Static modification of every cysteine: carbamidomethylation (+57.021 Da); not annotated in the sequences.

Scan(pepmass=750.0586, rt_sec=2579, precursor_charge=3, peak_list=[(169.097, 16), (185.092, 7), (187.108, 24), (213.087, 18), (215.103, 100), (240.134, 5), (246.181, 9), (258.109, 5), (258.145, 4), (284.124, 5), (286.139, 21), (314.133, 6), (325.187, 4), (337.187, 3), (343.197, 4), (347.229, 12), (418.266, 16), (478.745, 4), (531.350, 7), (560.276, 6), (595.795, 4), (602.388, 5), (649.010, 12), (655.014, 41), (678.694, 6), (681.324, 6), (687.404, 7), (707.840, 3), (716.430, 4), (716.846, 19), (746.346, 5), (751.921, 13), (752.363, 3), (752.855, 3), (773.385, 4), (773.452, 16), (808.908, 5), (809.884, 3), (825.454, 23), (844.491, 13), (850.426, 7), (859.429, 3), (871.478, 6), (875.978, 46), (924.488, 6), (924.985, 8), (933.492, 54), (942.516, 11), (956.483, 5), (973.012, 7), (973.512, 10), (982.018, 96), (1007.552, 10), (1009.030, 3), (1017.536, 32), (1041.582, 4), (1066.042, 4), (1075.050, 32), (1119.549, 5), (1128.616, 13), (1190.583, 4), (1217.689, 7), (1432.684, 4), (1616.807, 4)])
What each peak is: y2 at 246.18 | y3 at 347.23 | y4 at 418.27 | y5 at 531.35 | y6 at 602.39 | y7 at 716.43 | y8 at 773.45 | y9 at 844.49 | y10 at 1007.55 | y12 at 1217.69 | y13++ at 687.40 | y14++ at 751.92 | y15++ at 825.45 | y16++ at 875.98 | y17++ at 933.49 | y18++ at 982.02 | y18+++ at 655.01 | y19++ at 1017.54 | y19+++ at 678.69 | y20++ at 1075.05 | b2 at 215.10 | b3 at 286.14 | y17-H2O++ at 924.49 | y17-NH3++ at 924.99 | y18-H2O++ at 973.01 | y18-NH3++ at 973.51 | y19-NH3++ at 1009.03 | y20-H2O++ at 1066.04 | a2 at 187.11 | a3 at 258.15 | internal-AP at 169.10 | internal-PD-CO at 185.09 | internal-PD at 213.09 | internal-DAP at 284.12 | internal-PDT at 314.13 | internal-PDTFER at 746.35
Match: VDAPDTFERPIYAGNAIATVK
Certainty: firm
Modified residues: none; Chemical formula: C101H158N26O32; Monoisotopic mass: 2247.1535 Da; Mass error: +0.2 ppm; Intensity explained: 81%; Bonds covered: 18 of 20; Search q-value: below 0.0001; Protein: Electron transfer flavoprotein subunit alpha (fixB, Q0KDF9); Position in protein: 117-137; Taxon: Cupriavidus necator

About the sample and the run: Species sampled: Cupriavidus necator H16. For digestion, trypsin was used. For these measurements the instrument was Q Exactive HF and fragmentation was done by HCD.